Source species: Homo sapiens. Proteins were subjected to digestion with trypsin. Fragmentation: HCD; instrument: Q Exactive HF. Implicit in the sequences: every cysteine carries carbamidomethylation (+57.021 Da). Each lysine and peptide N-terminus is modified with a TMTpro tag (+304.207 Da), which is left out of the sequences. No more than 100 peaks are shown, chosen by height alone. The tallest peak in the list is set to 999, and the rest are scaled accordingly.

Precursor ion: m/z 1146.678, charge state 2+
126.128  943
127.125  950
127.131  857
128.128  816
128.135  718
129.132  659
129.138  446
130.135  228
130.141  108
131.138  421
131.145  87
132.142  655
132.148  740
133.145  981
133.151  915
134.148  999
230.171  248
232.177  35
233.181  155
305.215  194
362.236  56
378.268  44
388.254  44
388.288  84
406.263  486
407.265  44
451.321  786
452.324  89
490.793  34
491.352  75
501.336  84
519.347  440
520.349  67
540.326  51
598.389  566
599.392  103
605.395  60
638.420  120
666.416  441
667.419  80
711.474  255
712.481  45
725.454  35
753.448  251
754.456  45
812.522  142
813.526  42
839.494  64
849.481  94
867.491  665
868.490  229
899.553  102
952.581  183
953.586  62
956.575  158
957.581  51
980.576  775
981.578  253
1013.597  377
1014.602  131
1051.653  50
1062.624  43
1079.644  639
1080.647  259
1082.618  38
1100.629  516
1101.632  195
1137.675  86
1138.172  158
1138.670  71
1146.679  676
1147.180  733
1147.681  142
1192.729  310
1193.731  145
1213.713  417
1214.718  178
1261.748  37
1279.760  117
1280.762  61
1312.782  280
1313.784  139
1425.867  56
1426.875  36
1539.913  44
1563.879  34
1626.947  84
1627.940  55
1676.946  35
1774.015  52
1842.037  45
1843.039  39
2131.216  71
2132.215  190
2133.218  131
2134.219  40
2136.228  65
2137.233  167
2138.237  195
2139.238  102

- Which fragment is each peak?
  451.321 = y1 +K, 598.389 = y2 +F, 711.474 = y3 +L, 812.522 = y4 +T, 899.553 = y5 +S, 956.575 = y6 +G, 1013.597 = y7 +G, 1100.629 = y8 +S, 1213.713 = y9 +L, 1312.782 = y10 +V, 1425.867 = y11 +I, 1539.913 = y12 +N, 1626.947 = y13 +S, 1774.015 = y14 +F, 406.263 = b1 +T, 519.347 = b2 +L, 666.416 = b3 +F, 753.448 = b4 +S, 867.491 = b5 +N, 980.576 = b6 +I, 1079.644 = b7 +V, 1192.729 = b8 +L, 1279.760 = b9 +S, 1842.037 = b15, 1082.618 = y8-H2O, 501.336 = b2-H2O, 849.481 = b5-H2O, 1062.624 = b7-NH3, 1261.748 = b9-H2O, 1563.879 = b13-H2O, 1676.946 = b14-H2O, 378.268 = a1, 491.352 = a2, 638.420 = a3, 725.454 = a4, 839.494 = a5, 952.581 = a6, 1051.653 = a7, 1137.675 = p-H2O^2, 1138.172 = p-NH3^2, 1146.679 = p^2, 305.215 = intact tag, 126.128 = tag reporter, 127.125 = tag reporter, 127.131 = tag reporter, 128.128 = tag reporter, 128.135 = tag reporter, 129.132 = tag reporter, 129.138 = tag reporter, 130.135 = tag reporter, 130.141 = tag reporter, 131.138 = tag reporter, 131.145 = tag reporter, 132.142 = tag reporter, 132.148 = tag reporter, 133.145 = tag reporter, 133.151 = tag reporter, 134.148 = tag reporter, 407.265 = b1 M+1, 452.324 = y1 M+1, 520.349 = b2 M+1, 599.392 = y2 M+1, 667.419 = b3 M+1, 712.481 = y3 M+1, 754.456 = b4 M+1, 813.526 = y4 M+1, 868.490 = b5 M+1, 953.586 = a6 M+1, 957.581 = y6 M+1, 981.578 = b6 M+1, 1014.602 = y7 M+1, 1080.647 = b7 M+1, 1101.632 = y8 M+1, 1138.670 = p-NH3^2 M+1, 1147.180 = p^2 M+1, 1147.681 = p^2 M+2, 1193.731 = b8 M+1, 1214.718 = y9 M+1, 1280.762 = b9 M+1, 1313.784 = y10 M+1, 1426.875 = y11 M+1, 1627.940 = y13 M+1, 1843.039 = b15 M+1

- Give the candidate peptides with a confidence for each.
  TLFSNIVLSGGSTLFK - very strong

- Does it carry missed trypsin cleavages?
  Missed sites: 0.

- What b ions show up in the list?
  b1, b2, b3, b4, b5, b6, b7, b8, b9 and b15.

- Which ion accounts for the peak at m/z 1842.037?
  The annotation at m/z 1842.037 is b15, which stands for the first 15 residues (TLFSNIVLSGGSTLF), charge 1+.